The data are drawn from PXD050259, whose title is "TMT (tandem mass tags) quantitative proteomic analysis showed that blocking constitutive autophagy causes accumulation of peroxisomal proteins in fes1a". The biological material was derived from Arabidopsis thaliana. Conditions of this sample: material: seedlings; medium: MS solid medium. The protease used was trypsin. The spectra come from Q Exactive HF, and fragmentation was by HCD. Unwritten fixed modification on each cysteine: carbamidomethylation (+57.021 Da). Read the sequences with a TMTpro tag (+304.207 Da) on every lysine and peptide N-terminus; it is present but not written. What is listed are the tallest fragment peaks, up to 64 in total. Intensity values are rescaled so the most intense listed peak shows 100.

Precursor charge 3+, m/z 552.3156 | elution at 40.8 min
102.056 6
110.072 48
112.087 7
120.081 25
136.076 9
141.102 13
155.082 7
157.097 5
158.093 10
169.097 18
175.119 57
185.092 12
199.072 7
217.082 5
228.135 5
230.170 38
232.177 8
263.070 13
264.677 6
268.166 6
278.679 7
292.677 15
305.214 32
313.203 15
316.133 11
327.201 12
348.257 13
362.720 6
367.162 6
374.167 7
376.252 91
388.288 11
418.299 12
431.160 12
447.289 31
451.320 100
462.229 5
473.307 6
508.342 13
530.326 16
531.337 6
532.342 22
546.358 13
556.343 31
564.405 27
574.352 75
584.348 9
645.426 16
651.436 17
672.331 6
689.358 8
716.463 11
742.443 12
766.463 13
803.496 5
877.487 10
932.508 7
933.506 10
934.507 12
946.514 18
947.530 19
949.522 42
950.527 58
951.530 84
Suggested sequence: APTPAM[Oxidation]DSLK
Conf.: 99%
Alternatives: nothing close
Modified residues: oxidation on M6
Formula: C60[13C]14H125N13[15N]4O22S
Calculated monoisotopic mass: 1653.9257 Da
Intensity explained: 36%
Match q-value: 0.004
Order not shown by the fragments: P4-A5
Matched peaks: y1 451.320, b1 376.252, b3 574.352, intact tag 305.214, b3-H2O 556.343, y2 564.405, y3 651.436, a1 348.257, a3 546.358, y4 766.463, b5 742.443, PAM[Oxidation]D internal 431.160, PAM[Oxidation] internal 316.133, b2 473.307